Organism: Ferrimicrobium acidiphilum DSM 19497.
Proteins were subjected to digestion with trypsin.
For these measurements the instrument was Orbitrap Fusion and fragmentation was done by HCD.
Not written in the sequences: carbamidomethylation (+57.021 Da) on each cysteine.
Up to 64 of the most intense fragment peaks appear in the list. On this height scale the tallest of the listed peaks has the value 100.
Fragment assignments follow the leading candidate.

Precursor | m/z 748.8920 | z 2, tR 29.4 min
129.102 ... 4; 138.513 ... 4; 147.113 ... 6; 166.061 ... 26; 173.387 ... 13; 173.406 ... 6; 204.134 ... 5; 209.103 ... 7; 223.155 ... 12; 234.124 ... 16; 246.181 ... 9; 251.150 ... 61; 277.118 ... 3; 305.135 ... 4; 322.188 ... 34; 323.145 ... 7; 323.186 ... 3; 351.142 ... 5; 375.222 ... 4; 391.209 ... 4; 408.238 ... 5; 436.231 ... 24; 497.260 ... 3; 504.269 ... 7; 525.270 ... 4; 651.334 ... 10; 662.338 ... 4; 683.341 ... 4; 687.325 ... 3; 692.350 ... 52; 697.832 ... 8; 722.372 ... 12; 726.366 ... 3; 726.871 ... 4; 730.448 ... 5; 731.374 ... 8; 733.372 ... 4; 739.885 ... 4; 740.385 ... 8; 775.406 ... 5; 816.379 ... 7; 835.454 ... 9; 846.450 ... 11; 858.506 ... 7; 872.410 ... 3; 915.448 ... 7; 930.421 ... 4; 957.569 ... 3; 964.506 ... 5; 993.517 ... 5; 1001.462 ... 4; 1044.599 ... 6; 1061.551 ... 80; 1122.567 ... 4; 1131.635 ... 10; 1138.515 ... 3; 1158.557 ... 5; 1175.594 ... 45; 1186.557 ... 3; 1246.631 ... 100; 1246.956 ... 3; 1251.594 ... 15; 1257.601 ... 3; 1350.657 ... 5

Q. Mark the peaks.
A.
* 147.113 = y1 +K
* 246.181 = y2 +V
* 375.222 = y3 +E
* 504.269 = y4 +E
* 651.334 = y5 +F
* 722.372 = y6 +A
* 835.454 = y7 +L
* 964.506 = y8 +E
* 1061.551 = y9 +P
* 1175.594 = y10 +N
* 1246.631 = y11 +A
* 692.350 = y12++ +H
* 251.150 = b2 +IH
* 322.188 = b3 +A
* 436.231 = b4 +N
* 775.406 = b7 +PEL
* 846.450 = b8 +A
* 993.517 = b9 +F
* 497.260 = b9++
* 1122.567 = b10 +E
* 1251.594 = b11 +E
* 1350.657 = b12 +V
* 129.102 = y1-H2O
* 1158.557 = y10-NH3
* 683.341 = y12-H2O++
* 223.155 = a2
* 408.238 = a4
* 739.885 = prec-H2O++
* 740.385 = prec-NH3++
* 209.103 = int(HA)
* 277.118 = int(FE)
* 323.145 = int(HAN)

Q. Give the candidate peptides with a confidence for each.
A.
1. IHANPELAFEEVK (99%)

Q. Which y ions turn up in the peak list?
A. y1, y2, y3, y4, y5, y6, y7, y8, y9, y10, y11 and y12.

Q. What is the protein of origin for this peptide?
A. Peptidase M20 domain-containing protein 2 (abgB, A0A0D8FY09), residues 29 to 41.

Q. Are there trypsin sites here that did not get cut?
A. Zero missed sites.

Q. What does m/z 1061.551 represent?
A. The ion at m/z 1061.551 is y9, corresponding to the last 9 residues (PELAFEEVK), charge 1+.